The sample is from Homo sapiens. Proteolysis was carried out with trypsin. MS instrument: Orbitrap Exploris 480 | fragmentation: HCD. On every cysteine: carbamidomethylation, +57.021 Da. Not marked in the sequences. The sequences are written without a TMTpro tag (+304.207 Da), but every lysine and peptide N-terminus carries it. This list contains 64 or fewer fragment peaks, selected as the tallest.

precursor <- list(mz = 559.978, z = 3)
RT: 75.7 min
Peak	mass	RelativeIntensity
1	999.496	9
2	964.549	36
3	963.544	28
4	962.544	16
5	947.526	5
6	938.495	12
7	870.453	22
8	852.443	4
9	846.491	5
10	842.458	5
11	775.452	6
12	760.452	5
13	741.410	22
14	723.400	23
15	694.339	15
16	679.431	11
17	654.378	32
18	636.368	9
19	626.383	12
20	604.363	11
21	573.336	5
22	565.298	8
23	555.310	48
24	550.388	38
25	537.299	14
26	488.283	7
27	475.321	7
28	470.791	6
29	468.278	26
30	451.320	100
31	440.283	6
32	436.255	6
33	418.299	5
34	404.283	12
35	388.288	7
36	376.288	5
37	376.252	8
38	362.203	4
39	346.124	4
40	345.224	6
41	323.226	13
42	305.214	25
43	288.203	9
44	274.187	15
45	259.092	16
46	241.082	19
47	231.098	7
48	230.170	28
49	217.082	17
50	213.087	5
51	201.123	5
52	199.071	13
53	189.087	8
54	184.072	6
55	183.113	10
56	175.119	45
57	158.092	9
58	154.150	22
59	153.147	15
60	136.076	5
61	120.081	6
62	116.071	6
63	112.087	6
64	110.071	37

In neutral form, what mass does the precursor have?
M = (m/z − 1.00728) × 3 = 1676.912 Da.

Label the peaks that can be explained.
136.076 = Y immonium, 305.214 = whole tag, 346.124 = int(SEE), 440.283 = a1, 451.320 = y1, 468.278 = b1, 537.299 = b2-H2O, 550.388 = y2, 555.310 = b2, 626.383 = a3, 636.368 = b3-H2O, 654.378 = b3, 679.431 = y3, 723.400 = b4-H2O, 741.410 = b4, 842.458 = a5, 852.443 = b5-H2O, 870.453 = b5, 999.496 = b6

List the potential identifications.
YSVSEEEVK
Match confidence: 99%